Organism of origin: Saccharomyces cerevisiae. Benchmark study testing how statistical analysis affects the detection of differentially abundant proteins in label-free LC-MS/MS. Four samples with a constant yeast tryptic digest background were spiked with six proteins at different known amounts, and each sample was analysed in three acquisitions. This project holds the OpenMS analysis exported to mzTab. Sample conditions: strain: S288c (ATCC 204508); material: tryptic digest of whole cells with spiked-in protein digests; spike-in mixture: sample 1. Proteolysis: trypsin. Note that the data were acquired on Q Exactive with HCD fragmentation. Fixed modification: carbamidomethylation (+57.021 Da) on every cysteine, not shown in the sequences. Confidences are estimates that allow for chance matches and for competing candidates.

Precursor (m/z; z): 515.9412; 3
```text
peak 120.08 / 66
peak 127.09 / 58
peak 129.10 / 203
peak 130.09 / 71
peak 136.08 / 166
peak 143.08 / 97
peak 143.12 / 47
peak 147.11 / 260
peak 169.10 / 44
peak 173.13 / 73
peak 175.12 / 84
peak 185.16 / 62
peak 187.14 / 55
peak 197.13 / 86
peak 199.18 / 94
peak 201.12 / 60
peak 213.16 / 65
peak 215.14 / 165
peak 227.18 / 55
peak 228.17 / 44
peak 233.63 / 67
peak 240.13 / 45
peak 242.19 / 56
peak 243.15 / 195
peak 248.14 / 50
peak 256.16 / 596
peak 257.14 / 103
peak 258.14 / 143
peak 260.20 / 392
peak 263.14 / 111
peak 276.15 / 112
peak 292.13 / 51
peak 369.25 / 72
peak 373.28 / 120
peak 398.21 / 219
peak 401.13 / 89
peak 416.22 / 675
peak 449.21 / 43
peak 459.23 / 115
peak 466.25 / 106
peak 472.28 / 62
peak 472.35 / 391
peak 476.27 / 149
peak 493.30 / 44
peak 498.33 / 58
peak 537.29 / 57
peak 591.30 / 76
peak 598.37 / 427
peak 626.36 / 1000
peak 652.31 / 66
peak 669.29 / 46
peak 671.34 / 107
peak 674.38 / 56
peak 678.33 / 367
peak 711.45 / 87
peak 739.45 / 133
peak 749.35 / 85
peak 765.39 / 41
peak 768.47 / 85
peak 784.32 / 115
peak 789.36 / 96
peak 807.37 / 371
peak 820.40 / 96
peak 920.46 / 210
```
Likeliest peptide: RATSPLLESDSIEK [99%]
Formula: C65H112N18O25 | Error: -1.8 ppm | Cleavages seen: 9 of 13 | Protein match: Proteasome subunit alpha type-5 (PUP2, P32379) | Position in protein: 53-66 | Organism: Saccharomyces cerevisiae
Annotated peaks: b6+ (626.36), b4+ (416.22), a6+ (598.37), y7+ (807.37), y6+ (678.33), y1+ (147.11), b4-H2O+ (398.21), y8+ (920.46), y1-H2O+ (129.10), y4+ (476.27), y2-H2O+ (258.14), b7+ (739.45), y2+ (276.15), b5++ (257.14), y7-H2O+ (789.36), LL-CO internal (199.18), a7+ (711.45), y5+ (591.30), SI-CO internal (173.13), y1-NH3+ (130.09), SI internal (201.12), LL internal (227.18), b5-H2O++ (248.14)